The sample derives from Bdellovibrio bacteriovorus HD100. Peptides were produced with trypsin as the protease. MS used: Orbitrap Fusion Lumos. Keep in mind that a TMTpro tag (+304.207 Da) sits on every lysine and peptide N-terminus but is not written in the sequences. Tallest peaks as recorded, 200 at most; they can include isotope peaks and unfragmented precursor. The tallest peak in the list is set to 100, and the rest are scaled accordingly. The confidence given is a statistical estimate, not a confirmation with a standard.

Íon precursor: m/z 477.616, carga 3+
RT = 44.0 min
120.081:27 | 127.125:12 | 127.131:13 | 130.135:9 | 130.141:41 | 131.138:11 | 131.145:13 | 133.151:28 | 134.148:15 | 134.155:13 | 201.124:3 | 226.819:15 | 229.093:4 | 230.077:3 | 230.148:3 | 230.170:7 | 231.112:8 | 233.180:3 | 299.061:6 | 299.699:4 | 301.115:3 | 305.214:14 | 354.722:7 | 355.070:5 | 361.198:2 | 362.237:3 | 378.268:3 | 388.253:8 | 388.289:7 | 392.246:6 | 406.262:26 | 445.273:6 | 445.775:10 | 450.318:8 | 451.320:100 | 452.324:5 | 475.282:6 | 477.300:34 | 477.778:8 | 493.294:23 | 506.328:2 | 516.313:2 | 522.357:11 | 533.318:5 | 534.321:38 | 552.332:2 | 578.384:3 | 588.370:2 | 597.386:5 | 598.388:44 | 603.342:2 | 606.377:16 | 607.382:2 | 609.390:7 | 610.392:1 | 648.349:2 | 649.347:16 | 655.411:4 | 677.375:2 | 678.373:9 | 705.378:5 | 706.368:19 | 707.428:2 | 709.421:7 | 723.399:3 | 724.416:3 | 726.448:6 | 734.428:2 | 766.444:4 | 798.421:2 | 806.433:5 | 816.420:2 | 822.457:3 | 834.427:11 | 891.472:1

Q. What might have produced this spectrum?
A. STLTDSAK
ID confidence: 0.99
Competing matches: n/a

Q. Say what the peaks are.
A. 451.32 -> y_1 | 130.14 -> reporter | 133.15 -> reporter | 493.29 -> b_2 | 606.38 -> b_3 | 134.15 -> reporter | 305.21 -> cleaved tag | 131.15 -> reporter | 127.13 -> reporter | 134.16 -> reporter | 127.13 -> reporter | 522.36 -> y_2 | 131.14 -> reporter | 130.14 -> reporter | 609.39 -> y_3 | 475.28 -> b_2-H2O | 392.25 -> b_1 | 452.32 -> y_1 isotope | 724.42 -> y_4 | 822.46 -> b_5 | 578.38 -> a_3 | 707.43 -> b_4 | 607.38 -> b_3 isotope | 588.37 -> b_3-H2O | 610.39 -> y_3 isotope | 891.47 -> b_6-H2O

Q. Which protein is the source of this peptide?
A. Uncharacterized protein (Bd2243, Q6MKY3), residues 50 to 57.

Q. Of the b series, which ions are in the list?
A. b1, b2, b3, b4 and b5.

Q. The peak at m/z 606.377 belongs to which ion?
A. The peak at m/z 606.377 belongs to b_3, i.e. the first 3 residues (STL), charge 1+.

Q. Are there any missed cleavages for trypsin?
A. No, none.